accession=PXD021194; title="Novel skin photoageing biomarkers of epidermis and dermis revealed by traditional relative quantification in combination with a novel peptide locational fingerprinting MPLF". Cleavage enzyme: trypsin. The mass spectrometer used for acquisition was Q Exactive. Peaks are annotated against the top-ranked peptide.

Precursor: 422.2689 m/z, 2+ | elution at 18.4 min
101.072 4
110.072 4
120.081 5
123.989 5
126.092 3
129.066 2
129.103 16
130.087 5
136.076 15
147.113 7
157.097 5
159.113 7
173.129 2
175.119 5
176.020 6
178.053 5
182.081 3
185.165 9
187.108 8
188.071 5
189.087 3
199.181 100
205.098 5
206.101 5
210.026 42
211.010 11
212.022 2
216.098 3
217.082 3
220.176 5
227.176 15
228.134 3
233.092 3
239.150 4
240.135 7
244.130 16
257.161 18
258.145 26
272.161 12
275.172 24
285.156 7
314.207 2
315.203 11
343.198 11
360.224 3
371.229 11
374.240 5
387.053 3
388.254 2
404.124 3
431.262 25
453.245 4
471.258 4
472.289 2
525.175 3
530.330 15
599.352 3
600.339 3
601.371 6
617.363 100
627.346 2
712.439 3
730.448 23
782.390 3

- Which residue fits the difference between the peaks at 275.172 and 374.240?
  The gap is 99.068, which matches valine (V), residue mass 99.068.

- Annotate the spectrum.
  y1 +K at 147.113, y2 +Q at 275.172, y3 +V at 374.240, y4 +G at 431.262, y5 +V at 530.330, y6 +S at 617.363, y7 +I at 730.448, b2 +II at 227.176, b3 +S at 314.207, y1-H2O at 129.103, y1-NH3 at 130.087, y2-H2O at 257.161, y2-NH3 at 258.145, y6-H2O at 599.352, y6-NH3 at 600.339, y7-H2O at 712.439, a2 at 199.181, internal VG at 157.097, internal SV-CO at 159.113, internal SV at 187.108, internal VQ at 228.134, internal SVG at 244.130, internal GVQ at 285.156, internal SVGV at 343.198, immonium Q at 101.072

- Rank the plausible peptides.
  IISVGVQK - 0.99

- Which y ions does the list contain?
  y1, y2, y3, y4, y5, y6 and y7.